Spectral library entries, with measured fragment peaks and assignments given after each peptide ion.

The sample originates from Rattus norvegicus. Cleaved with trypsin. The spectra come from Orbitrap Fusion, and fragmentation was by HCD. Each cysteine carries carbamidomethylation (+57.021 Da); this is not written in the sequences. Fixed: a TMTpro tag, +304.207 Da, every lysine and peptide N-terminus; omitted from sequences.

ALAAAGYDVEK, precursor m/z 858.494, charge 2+
121.156	2	?
122.131	1	?
123.967	1	?
142.531	2	?
144.403	2	?
146.370	2	?
157.133	3	?
160.322	2	?
165.036	2	?
173.498	12	?
173.502	5	?
174.153	2	?
176.160	4	?
185.280	2	?
196.455	2	?
197.692	2	?
205.939	2	?
222.157	2	?
230.170	32	?
232.177	9	?
233.180	15	?
248.194	2	?
256.166	2	int LAA
279.097	2	int YD
289.241	2	?
289.865	2	?
292.696	2	?
297.378	2	?
302.032	2	?
305.214	32	intact tag
318.736	2	?
320.964	2	?
336.118	3	int GYD
348.256	25	a1
373.113	2	?
376.251	100	b1
388.288	7	?
407.156	3	int AGYD
432.239	2	?
451.320	58	y1
461.341	10	a2
478.193	2	?
489.315	3	?
489.335	69	b2
490.851	2	?
527.309	2	?
532.377	9	a3
544.477	2	?
559.370	3	?
560.372	73	b3
562.351	6	y2-H2O
580.362	40	y2
603.415	5	a4
631.409	65	b4
674.451	6	a5
679.430	41	y3
702.447	34	b5
759.468	20	b6
794.458	17	y4
854.406	3	?
894.537	8	a7
922.531	10	b7
957.521	8	y5
991.861	2	?
998.485	3	?
1014.541	32	y6
1022.367	2	?
1037.558	47	b8
1085.578	21	y7
1108.633	3	a9
1136.628	9	b9
1156.616	18	y8
1227.654	18	y9
1265.669	13	b10
1283.679	4	?
1323.003	3	?
1340.735	8	y10
1401.732	3	?
1403.038	2	?
1411.774	7	?
1537.825	3	?
1542.844	3	?
1554.843	9	?
1555.844	23	?
1558.853	17	?
ID confidence: very high